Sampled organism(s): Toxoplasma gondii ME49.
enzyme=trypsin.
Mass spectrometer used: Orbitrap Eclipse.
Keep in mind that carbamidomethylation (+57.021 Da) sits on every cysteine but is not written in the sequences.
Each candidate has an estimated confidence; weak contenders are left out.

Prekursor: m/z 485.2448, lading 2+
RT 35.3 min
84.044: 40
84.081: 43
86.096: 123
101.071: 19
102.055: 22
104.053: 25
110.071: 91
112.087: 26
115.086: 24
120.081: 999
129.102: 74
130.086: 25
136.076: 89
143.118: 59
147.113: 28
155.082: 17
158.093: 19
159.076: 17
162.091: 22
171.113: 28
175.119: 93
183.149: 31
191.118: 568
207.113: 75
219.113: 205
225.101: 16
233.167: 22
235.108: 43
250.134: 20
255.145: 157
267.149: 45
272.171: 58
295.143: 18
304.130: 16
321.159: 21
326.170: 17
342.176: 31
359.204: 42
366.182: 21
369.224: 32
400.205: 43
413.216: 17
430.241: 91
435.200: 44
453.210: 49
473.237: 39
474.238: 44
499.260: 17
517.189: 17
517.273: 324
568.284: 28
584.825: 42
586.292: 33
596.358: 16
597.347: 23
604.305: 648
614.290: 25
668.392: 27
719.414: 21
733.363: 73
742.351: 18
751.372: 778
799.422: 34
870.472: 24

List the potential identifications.
AFFSSASPR
Match confidence: 99%

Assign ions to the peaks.
112.09: imm(R-NH3); 120.08: imm(F); 158.09: y1-NH3; 159.08: internal SA; 175.12: y1; 191.12: a2; 207.11: y4-NH3++; 219.11: b2; 235.11: internal FS; 250.13: y5-H2O++; 255.15: y2-NH3; 267.15: internal FF-CO; 272.17: y2; 295.14: internal FF; 342.18: y3-NH3; 359.20: y3; 366.18: b3; 413.22: y4-NH3; 430.24: y4; 435.20: b4-H2O; 453.21: b4; 499.26: y5-H2O; 517.27: y5; 586.29: y6-H2O; 604.31: y6; 733.36: y7-H2O; 751.37: y7